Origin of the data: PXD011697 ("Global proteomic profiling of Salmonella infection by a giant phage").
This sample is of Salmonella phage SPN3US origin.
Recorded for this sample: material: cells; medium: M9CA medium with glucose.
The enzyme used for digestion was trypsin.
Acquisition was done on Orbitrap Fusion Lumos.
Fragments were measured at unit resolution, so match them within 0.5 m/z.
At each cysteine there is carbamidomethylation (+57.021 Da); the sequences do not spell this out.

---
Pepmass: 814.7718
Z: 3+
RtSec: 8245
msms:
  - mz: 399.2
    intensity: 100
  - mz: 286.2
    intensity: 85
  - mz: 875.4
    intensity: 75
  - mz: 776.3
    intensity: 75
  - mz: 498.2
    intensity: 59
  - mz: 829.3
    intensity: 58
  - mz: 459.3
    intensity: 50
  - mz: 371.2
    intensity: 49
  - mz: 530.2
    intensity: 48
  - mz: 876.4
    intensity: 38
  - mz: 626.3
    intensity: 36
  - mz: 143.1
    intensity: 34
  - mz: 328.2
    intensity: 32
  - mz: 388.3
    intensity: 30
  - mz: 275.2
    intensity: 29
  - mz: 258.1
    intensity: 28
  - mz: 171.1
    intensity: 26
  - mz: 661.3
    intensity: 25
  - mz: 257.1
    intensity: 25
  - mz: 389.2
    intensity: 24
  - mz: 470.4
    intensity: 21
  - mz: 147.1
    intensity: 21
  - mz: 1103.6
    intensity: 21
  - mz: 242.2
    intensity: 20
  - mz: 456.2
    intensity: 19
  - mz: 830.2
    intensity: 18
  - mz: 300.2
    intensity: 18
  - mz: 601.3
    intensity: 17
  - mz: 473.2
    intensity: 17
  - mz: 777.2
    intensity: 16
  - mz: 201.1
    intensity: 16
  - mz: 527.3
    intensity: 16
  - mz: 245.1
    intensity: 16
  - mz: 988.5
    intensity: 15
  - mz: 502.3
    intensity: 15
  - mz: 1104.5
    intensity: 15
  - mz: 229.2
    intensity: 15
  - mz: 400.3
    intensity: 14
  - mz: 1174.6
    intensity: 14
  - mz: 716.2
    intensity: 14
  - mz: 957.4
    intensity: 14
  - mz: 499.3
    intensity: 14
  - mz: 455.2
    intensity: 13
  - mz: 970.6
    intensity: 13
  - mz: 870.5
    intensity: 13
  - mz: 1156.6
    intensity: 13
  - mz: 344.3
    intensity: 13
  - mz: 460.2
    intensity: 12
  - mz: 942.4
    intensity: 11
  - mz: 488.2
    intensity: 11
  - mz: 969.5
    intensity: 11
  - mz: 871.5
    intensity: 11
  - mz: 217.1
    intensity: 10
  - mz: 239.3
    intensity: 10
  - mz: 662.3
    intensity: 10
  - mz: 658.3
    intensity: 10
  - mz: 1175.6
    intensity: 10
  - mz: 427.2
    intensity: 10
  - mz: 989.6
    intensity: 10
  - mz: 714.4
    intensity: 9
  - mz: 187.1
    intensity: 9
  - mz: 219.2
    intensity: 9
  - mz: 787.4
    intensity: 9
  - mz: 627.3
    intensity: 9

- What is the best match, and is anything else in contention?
  1) AVDLVQPFVEGLADIVDMAAIQK 99%

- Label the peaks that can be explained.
  143.1 -> a2, 147.1 -> y1, 171.1 -> b2, 257.1 -> y2-H2O, 258.1 -> a3 or y2-NH3, 275.2 -> y2, 286.2 -> b3, 371.2 -> y3-NH3 or a4, 388.3 -> y3, 399.2 -> b4, 400.3 -> b4 isotope, 459.3 -> y4, 460.2 -> y4 isotope, 498.2 -> b5, 499.3 -> b5 isotope, 530.2 -> y5, 626.3 -> b6, 627.3 -> b6 isotope, 661.3 -> y6, 662.3 -> y6 isotope, 776.3 -> y7, 777.2 -> y7 isotope, 787.4 -> y15^2, 870.5 -> b8, 875.4 -> y8, 876.4 -> y8 isotope, 969.5 -> b9, 988.5 -> y9, 989.6 -> y9 isotope, 1103.6 -> y10, 1104.5 -> y10 isotope, 1156.6 -> y11-H2O, 1174.6 -> y11, 1175.6 -> y11 isotope

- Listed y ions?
  y1, y2, y3, y4, y5, y6, y7, y8, y9, y10, y11 and y15.

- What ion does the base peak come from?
  It is b4 at m/z 399.2: the first 4 residues (AVDL), charge 1+.

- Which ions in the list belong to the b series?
  b2, b3, b4, b5, b6, b8 and b9.

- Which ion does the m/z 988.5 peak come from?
  Peak at m/z 988.5, assigned y9: the last 9 residues (IVDMAAIQK), charge 1+.